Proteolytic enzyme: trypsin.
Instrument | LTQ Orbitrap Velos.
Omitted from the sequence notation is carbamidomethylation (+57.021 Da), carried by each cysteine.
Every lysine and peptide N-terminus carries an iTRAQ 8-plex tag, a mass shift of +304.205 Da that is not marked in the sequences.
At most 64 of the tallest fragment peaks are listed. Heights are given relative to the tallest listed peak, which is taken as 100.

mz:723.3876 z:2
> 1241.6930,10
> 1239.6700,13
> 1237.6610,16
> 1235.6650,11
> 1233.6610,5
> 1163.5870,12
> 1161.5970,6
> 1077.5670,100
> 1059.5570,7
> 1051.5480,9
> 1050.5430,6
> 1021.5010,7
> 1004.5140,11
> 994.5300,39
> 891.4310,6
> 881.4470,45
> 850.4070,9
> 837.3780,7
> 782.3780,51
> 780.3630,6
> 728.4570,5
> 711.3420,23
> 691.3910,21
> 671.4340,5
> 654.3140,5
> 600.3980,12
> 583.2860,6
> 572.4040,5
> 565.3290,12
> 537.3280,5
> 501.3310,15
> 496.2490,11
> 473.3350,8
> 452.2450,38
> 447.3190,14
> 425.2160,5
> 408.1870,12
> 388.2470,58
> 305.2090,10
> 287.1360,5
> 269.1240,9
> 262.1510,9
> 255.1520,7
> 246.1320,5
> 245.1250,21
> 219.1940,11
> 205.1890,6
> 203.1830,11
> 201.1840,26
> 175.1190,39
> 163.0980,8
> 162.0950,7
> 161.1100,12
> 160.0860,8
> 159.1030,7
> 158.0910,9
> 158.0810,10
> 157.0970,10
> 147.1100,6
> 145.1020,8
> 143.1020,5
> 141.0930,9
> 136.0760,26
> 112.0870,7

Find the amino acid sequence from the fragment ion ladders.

Converting the precursor at m/z 723.3876 (2+) to neutral mass gives 1444.761 Da.

Reading from the C-terminal end, the y series starts at water plus a proton (19.018):
y1 175.1190: +156.1012 = R
y2 262.1510: +87.0320 = S
y3 425.2160: +163.0650 = Y
y4 496.2490: +71.0330 = A
y5 583.2860: +87.0370 = S
y6 654.3140: +71.0280 = A
y7 711.3420: +57.0280 = G
y8 782.3780: +71.0360 = A
y9 881.4470: +99.0690 = V
y10 994.5300: +113.0830 = L/I
The whole peptide (MH+) lies 451.24 above the last y ion, matching M(+15.99) with the terminal +304.21

Take a proton (1.007) as the start and read the b series from the N-terminus:
b1 452.2450: +451.2377 = M(+15.99) with the terminal +304.21
b2 565.3290: +113.0840 = L/I

Matched to M(+15.99)IVAGASAYSR, 1444.765 Da calc. These steps cannot tell L from I.

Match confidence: secure, 99%
Ion assignments:
immonium R-NH3 112.09
immonium Y 136.08
y1-NH3 158.09
y1 175.12
y2-NH3 245.13
y2 262.15
AGAS internal 287.14
y3-NH3 408.19
y3 425.22
b1 452.25
y4 496.25
b2-CH4SO 501.33
a2 537.33
b2 565.33
y5 583.29
b3-CH4SO 600.40
y6 654.31
b4-CH4SO 671.43
prec-CH4SO++ 691.39
y7 711.34
b5-CH4SO 728.46
y8 782.38
y9 881.45
y10 994.53